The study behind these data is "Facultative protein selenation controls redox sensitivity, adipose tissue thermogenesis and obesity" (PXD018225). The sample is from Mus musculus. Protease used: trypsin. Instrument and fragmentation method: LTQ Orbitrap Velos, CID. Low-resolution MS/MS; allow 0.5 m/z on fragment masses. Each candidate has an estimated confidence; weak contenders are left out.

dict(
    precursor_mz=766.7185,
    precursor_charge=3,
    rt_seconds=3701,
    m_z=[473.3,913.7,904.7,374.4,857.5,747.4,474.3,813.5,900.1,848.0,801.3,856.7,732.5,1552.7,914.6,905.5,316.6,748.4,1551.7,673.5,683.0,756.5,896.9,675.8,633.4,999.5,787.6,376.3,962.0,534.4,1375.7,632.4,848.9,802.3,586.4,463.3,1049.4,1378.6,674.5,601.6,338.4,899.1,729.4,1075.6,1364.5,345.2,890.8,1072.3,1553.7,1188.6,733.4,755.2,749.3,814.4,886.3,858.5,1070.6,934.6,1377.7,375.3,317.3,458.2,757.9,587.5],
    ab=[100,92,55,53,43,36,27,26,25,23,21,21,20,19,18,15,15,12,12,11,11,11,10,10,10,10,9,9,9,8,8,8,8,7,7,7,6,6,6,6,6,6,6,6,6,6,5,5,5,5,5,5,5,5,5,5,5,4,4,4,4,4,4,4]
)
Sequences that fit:
1. [TMT6plex]-RMDDPEC[Nethylmaleimide]YFNSLPK[TMT6plex]	0.99
Modified residues: a TMT 6/10/11-plex tag on the N-terminus, N-ethylmaleimide on C7 and a TMT 6/10/11-plex tag on K14 | Molecular formula: C96[13C]8H158N22[15N]2O30S2 | Precursor mass error: +4.8 ppm | Protein match: Kynurenine--oxoglutarate transaminase 3 (Kyat3, Q71RI9) | Location: 332-345 | Measured neutral mass: 2297.134 Da
Peak annotations: [(473.3, "y2+"), (913.7, "b12++"), (904.7, "b12-H2O++"), (374.4, "b4++"), (747.4, "b4+"), (474.3, "y2+ isotope"), (813.5, "b10++"), (848.0, "b11-H2O++"), (856.7, "b11++"), (316.6, "b3++"), (748.4, "b4+ isotope"), (1551.7, "y10+"), (673.5, "y4+"), (683.0, "b8++"), (756.5, "b9++"), (787.6, "y5+"), (376.3, "y1+"), (962.0, "b13++"), (632.4, "b3+"), (586.4, "y3+"), (674.5, "y4+ isotope"), (601.6, "b7++"), (729.4, "b4-H2O+"), (1364.5, "b8+"), (934.6, "y6+")]